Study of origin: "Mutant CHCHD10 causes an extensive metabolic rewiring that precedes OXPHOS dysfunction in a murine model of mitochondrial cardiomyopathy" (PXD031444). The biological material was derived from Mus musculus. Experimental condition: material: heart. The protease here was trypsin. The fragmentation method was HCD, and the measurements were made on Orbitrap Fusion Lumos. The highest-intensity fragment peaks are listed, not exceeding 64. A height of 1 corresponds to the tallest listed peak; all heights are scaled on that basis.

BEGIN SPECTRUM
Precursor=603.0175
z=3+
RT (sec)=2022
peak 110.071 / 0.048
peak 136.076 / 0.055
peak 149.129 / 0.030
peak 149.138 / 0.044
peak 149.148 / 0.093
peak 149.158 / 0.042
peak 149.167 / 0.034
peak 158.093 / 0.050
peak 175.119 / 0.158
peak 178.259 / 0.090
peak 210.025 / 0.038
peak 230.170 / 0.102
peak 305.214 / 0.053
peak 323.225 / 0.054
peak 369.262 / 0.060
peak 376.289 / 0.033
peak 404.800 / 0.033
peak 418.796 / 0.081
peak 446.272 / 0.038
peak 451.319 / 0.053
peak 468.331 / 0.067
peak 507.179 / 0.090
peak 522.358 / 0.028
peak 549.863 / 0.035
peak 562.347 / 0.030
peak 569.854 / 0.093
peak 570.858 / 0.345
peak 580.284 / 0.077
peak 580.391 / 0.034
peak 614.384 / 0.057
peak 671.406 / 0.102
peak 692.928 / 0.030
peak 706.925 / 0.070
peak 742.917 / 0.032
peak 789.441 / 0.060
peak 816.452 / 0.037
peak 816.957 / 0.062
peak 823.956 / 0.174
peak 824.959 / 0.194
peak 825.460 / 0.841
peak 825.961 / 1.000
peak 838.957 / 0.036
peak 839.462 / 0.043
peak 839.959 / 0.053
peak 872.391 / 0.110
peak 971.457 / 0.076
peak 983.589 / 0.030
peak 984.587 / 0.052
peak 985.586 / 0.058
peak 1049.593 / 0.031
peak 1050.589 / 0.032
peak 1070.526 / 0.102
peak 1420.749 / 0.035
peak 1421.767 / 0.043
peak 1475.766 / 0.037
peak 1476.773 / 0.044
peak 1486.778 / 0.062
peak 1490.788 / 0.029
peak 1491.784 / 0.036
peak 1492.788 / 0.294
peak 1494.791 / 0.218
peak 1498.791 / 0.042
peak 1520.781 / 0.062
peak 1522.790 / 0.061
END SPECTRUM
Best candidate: (+304.21)-K(+304.21)VVYENAYGR
Conf.: 0.99
Modifications: a TMTpro tag on the N-terminus and a TMTpro tag on K1 | Elemental formula: C70[13C]14H133N17[15N]4O22 | Precursor mass error: +1.2 ppm | Cleavages seen: 8 of 9 | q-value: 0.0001 | Protein match: Thioredoxin reductase 1, cytoplasmic (Txnrd1, Q9JMH6) | Location: 238-247 | Neutral mass: 1806.031 Da
Interpreted peaks: 175.119: y1, 580.284: y5, 872.391: y7, 971.457: y8, 1070.526: y9, 369.262: b1++, 418.796: b2++, 468.331: b3++, 549.863: b4++, 614.384: b5++, 671.406: b6++, 706.925: b7++, 158.093: y1-NH3, 136.076: Y immonium, 305.214: intact tag